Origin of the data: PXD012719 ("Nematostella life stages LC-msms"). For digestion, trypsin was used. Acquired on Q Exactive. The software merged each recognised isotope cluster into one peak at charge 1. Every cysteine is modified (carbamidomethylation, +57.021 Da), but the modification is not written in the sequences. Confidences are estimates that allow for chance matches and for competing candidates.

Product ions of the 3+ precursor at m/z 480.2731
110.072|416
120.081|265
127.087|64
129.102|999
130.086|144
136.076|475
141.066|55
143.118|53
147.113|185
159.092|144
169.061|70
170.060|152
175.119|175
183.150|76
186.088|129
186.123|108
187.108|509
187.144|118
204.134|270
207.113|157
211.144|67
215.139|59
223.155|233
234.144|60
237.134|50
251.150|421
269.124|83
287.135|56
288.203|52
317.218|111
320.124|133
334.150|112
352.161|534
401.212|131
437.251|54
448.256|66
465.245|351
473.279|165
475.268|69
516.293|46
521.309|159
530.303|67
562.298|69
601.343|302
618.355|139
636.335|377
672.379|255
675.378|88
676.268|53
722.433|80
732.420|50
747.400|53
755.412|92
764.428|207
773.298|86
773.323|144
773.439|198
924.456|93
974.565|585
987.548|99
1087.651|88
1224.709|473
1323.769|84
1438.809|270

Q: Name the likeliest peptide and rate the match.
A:
1) DVHLPIKDGFIGK (secure, 99%)

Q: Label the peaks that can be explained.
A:
ion	m/z
H immonium	110.072
F immonium	120.081
y1-18	129.102
y1-17	130.086
y1	147.113
int. LP-28	183.150
y2-18	186.123
a2	187.108
y2	204.134
int. LP	211.144
int. HL-28	223.155
int. VH	237.134
int. HL	251.150
y3	317.218
int. DGF	320.124
b3-18	334.150
b3	352.161
a4	437.251
b4	465.245
y5	521.309
b5	562.298
y6	636.335
b6	675.378
y7-17	747.400
y7	764.428
y9	974.565
y10	1087.651
y11	1224.709
y12	1323.769
prec	1438.809

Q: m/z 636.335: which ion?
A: Identity of m/z 636.335: y6 - the last 6 residues (DGFIGK), charge 1+.

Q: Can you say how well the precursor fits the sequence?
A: Compared with the calculated m/z (480.2733), the error amounts to -0.4 ppm.

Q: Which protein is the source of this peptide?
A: Uncharacterized protein (NEMVEDRAFT_v1g233881, A7RFJ9), residues 447 to 459.

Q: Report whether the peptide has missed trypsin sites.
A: The count is 1, after K7.